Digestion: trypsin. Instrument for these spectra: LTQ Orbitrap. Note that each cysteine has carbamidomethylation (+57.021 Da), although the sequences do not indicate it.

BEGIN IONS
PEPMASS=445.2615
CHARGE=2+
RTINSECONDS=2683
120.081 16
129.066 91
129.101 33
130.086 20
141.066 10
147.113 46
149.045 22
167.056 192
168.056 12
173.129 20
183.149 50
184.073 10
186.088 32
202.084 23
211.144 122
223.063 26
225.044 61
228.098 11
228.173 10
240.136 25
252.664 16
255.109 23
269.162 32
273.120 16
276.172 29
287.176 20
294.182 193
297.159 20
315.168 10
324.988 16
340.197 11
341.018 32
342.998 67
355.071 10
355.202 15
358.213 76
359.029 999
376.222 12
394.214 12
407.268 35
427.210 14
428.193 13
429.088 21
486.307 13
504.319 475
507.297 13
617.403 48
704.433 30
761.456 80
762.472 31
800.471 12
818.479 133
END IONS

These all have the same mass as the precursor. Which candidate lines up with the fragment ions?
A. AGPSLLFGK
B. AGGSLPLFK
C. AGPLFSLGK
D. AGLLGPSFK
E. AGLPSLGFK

AGGSLPLFK, option B.

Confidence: secure, 99%
Marked peaks: immonium F (120.081), b2 (129.066), y1-H2O (129.101), y1-NH3 (130.086), y1 (147.113), GGS-H2O internal (184.073), b3 (186.088), GGS internal (202.084), y4++ (252.664), b4-H2O (255.109), b4 (273.120), y2-H2O (276.172), y2 (294.182), GGSL internal (315.168), PLF internal (358.213), y3 (407.268), y4-H2O (486.307), y4 (504.319), y5 (617.403), y6 (704.433), y7 (761.456), y8-H2O (800.471), y8 (818.479)